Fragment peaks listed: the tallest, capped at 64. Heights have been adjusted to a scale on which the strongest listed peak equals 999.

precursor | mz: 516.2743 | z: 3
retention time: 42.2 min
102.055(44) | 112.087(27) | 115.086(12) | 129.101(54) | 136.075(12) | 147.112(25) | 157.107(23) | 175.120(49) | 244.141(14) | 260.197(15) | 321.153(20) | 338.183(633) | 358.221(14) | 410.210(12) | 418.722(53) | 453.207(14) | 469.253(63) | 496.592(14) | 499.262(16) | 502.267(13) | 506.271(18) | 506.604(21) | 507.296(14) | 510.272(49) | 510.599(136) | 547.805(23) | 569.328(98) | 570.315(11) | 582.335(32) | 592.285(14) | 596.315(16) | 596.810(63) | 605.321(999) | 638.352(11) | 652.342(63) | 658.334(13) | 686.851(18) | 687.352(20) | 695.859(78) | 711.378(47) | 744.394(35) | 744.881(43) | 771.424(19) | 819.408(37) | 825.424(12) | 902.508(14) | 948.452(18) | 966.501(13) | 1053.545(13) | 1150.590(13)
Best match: RSPQLENLRDYR
P(correct): 99%
Matched intensity: 84%
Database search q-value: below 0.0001
Interpreted peaks: y1 at 175.120; y2 at 338.183; y3 at 453.207; y6++ at 418.722; y10++ at 652.342; y11++ at 695.859; b2 at 244.141; b4 at 469.253; b5 at 582.335; b6 at 711.378; b7 at 825.424; b9++ at 547.805; b10++ at 605.321; b11++ at 686.851; y1-H2O at 157.107; y2-NH3 at 321.153; y4-NH3 at 592.285; y6-NH3 at 819.408; y6-NH3++ at 410.210; y7-NH3 at 948.452; y11-NH3++ at 687.352; b10-H2O++ at 596.315; b10-NH3++ at 596.810; parent-H2O+++ at 510.272; parent-NH3+++ at 510.599; internal NLRD at 499.262; Imm-E at 102.055; Imm-R-NH3 at 112.087; Imm-Y at 136.075

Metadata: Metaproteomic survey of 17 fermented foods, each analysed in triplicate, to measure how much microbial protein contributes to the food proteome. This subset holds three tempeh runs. Conditions of this sample: material: tempeh; extract: SDS lysate, S-Trap tryptic peptides. Enzyme used for proteolysis: trypsin. Spectra from Orbitrap Exploris 480, fragmentation method HCD.